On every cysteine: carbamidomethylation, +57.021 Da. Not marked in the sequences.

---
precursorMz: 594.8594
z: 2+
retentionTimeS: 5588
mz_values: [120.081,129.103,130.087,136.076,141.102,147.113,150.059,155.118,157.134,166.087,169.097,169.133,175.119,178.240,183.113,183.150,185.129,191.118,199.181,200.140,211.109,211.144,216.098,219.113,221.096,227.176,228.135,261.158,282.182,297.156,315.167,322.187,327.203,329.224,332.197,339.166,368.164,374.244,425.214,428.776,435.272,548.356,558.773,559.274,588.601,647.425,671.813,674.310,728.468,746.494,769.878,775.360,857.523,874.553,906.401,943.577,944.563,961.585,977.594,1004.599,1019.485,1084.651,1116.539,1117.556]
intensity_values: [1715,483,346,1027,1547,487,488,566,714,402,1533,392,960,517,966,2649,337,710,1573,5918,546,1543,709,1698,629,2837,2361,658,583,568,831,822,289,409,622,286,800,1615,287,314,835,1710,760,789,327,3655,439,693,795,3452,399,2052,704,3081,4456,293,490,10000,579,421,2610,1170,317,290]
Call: NLSQVVLIFR (high, 99%)
PTMs: none
Chemical formula: C55H93N15O14
Bond coverage: 8 of 9
Measured neutral mass: 1187.704 Da
Peak labels:
mz,ion
120.081,F immonium
175.119,y1
199.181,LI-CO internal
200.140,a2
211.109,b2-NH3
216.098,SQ internal
227.176,LI internal
228.135,b2
261.158,IF internal
297.156,b3-H2O
315.167,b3
322.187,y2
327.203,QVV internal
374.244,LIF internal
425.214,b4-H2O
435.272,y3
548.356,y4
647.425,y5
746.494,y6
857.523,y7-NH3
874.553,y7
943.577,y8-H2O
944.563,y8-NH3
961.585,y8

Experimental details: Sample organism: Moorella thermoacetica ATCC 39073. Sample conditions: strain: ATCC 39073. Digestion enzyme: trypsin. The mass spectrometer used was Orbitrap Fusion Lumos, with HCD as the fragmentation method.